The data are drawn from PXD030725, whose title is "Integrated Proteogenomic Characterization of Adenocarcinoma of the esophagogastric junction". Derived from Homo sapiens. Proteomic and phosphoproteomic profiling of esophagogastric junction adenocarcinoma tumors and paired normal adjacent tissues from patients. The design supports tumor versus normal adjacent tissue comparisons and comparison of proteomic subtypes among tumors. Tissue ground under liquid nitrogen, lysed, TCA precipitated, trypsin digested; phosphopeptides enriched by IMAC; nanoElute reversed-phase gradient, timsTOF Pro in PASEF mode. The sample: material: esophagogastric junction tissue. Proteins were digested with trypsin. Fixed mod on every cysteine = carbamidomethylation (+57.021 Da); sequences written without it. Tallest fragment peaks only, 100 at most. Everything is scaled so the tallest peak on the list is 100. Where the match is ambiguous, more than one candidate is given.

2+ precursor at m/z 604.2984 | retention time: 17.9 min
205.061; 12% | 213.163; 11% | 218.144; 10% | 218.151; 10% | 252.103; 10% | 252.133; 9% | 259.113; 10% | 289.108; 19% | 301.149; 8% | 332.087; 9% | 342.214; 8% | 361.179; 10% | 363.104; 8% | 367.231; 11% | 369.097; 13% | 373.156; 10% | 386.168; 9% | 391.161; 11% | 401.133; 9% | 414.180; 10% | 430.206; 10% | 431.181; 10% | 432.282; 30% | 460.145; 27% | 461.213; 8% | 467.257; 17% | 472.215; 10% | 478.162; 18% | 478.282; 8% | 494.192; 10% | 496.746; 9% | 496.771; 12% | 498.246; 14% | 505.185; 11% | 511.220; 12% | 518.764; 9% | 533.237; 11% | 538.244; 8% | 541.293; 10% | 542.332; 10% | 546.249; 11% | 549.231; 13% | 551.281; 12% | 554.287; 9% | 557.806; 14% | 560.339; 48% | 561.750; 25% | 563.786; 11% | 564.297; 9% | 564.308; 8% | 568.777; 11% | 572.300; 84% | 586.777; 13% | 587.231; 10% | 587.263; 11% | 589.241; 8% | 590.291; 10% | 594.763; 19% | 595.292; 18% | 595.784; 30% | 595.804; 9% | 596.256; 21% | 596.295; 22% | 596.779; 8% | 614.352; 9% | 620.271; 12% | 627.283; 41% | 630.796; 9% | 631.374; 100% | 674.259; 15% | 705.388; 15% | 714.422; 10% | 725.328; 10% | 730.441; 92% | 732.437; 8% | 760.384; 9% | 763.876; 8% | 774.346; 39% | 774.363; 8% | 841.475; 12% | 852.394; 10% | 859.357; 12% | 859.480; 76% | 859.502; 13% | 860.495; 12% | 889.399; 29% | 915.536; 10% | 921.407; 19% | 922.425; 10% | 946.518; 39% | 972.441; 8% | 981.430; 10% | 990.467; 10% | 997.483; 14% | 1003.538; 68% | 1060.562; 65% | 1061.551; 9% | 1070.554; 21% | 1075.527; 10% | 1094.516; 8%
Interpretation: M(+15.99)GGSEVAQTLAK
How sure: secure
Calculated monoisotopic mass: 1206.5914 Da; Intensity explained: 45%; Cleavages seen: 9 of 11; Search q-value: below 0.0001; Taxon: Homo sapiens; Specificity: one end was not made by the enzyme
Peak identities: 218.15: y2, 432.28: y4, 560.34: y5, 631.37: y6, 730.44: y7, 859.48: y8, 946.52: y9, 1003.54: y10, 1060.56: y11, 205.06: b2, 478.16: b5, 990.47: b10, 542.33: y5-H2O, 614.35: y6-NH3, 841.48: y8-H2O, 460.15: b5-H2O, 859.36: b9-H2O, 972.44: b10-H2O, 572.30: parent-CH4SO++, 595.29: parent-H2O++, 595.78: parent-NH3++, 301.15: int(AQT)